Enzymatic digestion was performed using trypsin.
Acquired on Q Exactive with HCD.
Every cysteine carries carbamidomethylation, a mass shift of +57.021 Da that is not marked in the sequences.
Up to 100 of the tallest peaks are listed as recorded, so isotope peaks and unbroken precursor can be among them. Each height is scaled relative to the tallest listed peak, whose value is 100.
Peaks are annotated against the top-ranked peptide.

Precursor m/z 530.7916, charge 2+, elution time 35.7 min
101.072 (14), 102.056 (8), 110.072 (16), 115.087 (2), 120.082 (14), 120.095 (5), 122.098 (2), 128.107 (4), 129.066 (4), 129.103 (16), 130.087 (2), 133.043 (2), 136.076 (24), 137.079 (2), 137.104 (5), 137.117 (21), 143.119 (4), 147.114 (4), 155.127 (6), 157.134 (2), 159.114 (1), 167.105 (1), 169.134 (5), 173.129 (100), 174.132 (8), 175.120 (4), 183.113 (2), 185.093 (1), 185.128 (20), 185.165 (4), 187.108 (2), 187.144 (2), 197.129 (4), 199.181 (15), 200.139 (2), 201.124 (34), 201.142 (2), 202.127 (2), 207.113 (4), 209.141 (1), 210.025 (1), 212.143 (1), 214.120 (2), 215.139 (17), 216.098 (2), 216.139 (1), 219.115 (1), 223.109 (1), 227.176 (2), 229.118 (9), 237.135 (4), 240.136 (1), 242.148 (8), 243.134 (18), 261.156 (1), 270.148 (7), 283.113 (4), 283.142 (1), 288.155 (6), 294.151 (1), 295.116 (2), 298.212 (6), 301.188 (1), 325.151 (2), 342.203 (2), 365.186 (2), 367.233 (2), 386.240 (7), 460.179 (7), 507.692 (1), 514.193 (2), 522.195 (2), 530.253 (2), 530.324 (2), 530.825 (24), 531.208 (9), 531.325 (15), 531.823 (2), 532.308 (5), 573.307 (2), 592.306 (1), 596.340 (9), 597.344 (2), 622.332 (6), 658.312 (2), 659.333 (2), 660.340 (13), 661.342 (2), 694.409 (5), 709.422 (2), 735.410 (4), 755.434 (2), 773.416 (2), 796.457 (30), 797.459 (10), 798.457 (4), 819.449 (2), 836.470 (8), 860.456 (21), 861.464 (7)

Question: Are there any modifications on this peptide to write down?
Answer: Yes, the peptide bears oxidation on M7 and a heavy SILAC label on R9.

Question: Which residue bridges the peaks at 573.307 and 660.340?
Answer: Observed 87.033, residue mass 87.032, matched to serine (S).

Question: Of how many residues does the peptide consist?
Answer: Length: 9 residues.

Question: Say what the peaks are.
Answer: 101.072 = immonium Q | 173.129 = a2 | 174.132 = a2 isotope | 183.113 = b2-H2O | 185.128 = y1 | 201.124 = b2 | 202.127 = b2 isotope | 270.148 = b3-H2O | 288.155 = b3 | 298.212 = y2 | 573.307 = y4 | 596.340 = y5-CH4SO | 597.344 = y5-CH4SO isotope | 660.340 = y5 | 661.342 = y5 isotope | 709.422 = y6-CH4SO | 773.416 = y6 | 796.457 = y7-CH4SO | 797.459 = y7-CH4SO isotope | 798.457 = y7-CH4SO 2nd isotope | 860.456 = y7 | 861.464 = y7 isotope

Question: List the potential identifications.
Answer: TVSLSQM[Oxidation]LR[Label:13C(6)15N(4)]
Chance of being right: 0.99
Not ruled out: none found

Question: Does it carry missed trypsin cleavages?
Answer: No missed cleavages.

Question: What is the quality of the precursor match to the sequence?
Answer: Since the calculated m/z is 530.7884, the error works out to +6.1 ppm.

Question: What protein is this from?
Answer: Protein NOXP20 (FAM114A1, Q8IWE2, Homo sapiens), residues 259 to 267.